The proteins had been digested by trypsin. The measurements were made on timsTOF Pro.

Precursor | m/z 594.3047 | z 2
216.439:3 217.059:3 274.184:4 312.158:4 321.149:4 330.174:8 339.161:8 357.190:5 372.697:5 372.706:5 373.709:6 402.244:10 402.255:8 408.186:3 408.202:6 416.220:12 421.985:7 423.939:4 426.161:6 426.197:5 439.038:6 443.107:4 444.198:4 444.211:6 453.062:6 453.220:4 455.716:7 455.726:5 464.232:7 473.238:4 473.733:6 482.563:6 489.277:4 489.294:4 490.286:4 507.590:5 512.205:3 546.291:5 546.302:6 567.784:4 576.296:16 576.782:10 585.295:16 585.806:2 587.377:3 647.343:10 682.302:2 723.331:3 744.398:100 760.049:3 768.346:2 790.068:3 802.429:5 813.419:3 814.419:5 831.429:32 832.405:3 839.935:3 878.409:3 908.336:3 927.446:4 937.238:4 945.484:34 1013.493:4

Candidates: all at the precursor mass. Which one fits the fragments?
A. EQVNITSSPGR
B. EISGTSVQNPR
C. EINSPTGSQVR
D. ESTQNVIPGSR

Answer: C
b and y ions that find a matching peak: 3 for A, 3 for B, 13 for C and 2 for D.

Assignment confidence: 99%
Assignments: [(744.398, "y7"), (945.484, "y9"), (831.429, "y8"), (585.295, "prec-H2O^2"), (416.220, "y8^2"), (402.244, "y3"), (647.343, "y6"), (339.161, "b3-H2O"), (464.232, "y9-H2O^2"), (444.211, "b4"), (546.302, "y5"), (372.706, "y7^2"), (814.419, "y8-NH3"), (426.197, "b4-H2O"), (489.277, "y4"), (473.238, "y9^2"), (1013.493, "b10"), (274.184, "y2"), (927.446, "y9-H2O"), (813.419, "y8-H2O"), (682.302, "b7-NH3"), (768.346, "b8-H2O")]